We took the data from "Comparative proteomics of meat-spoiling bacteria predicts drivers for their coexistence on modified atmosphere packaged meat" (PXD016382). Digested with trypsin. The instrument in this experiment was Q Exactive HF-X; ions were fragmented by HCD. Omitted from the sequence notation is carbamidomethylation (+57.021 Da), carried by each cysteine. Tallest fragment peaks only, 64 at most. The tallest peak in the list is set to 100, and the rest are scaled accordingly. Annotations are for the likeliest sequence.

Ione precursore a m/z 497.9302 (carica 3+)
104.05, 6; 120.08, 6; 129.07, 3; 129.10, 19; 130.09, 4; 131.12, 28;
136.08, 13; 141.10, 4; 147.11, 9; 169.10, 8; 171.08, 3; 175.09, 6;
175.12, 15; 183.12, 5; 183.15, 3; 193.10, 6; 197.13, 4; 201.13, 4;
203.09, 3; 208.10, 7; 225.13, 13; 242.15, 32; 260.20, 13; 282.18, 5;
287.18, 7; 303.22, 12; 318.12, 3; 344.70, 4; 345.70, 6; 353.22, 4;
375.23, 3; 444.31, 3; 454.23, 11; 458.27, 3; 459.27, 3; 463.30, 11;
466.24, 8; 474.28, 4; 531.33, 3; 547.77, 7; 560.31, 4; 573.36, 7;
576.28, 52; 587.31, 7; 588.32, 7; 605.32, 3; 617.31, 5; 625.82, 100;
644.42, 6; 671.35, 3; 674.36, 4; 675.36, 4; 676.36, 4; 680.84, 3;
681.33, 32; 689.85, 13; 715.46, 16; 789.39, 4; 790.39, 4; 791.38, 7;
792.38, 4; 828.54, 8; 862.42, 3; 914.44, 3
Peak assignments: y(1) = 175.12, y(3) = 444.31, y(4) = 573.36, y(4)(2+) = 287.18, y(5)(2+) = 344.70, y(7)(2+) = 466.24, y(8)(2+) = 547.77, y(9)(2+) = 576.28, y(10)(2+) = 625.82, y(11)(2+) = 689.85, b(2) = 242.15, b(6) = 675.36, y(5)-17 = 671.35, y(7)-17 = 914.44, y(10)-17(2+) = 617.31, y(11)-18(2+) = 680.84, y(11)-17(2+) = 681.33, b(2)-17 = 225.13, immonium Y = 136.08
Ranking:
* LQVGYNEDEIRR | 50%
* IQVGYNEDEIRR | 50%
Measured neutral mass: 1490.769 Da
Likely co-fragmented peptide: TDKIEIDNNADLK [z=3] - y(1) = 147.11, y(2) = 260.20, y(3) = 375.23, y(5) = 560.31, b(5) = 587.31, y(6) = 674.36, y(7) = 789.39